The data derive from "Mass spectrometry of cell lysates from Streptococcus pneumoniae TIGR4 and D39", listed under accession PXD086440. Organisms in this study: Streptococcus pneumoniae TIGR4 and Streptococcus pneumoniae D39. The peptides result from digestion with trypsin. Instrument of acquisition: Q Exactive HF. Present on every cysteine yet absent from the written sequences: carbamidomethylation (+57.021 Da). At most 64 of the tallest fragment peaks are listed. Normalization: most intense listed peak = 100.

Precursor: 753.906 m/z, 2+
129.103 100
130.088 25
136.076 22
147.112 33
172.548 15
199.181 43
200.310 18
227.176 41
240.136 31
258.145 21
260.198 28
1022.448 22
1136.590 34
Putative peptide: KEIGVEEAIDYLK
Certainty: high, 90%
Molecular formula: C68H111N15O23
Share of listed intensity explained: 68%
Bonds covered: 4 of 12
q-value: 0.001
Protein: Cell wall-associated serine protease PrtA (prtA, A0A0H2ZRA8)
Position in protein: 204-216
Taxon: Streptococcus pneumoniae
Residues whose order the peaks leave open: K1-E2, G4-Y11
Marked peaks: y(1)-H2O at 129.103, y(1)-NH3 at 130.088, imm Y at 136.076, y(1) at 147.112, b(2)-H2O at 240.136, b(2) at 258.145, y(2) at 260.198, y(10) at 1136.590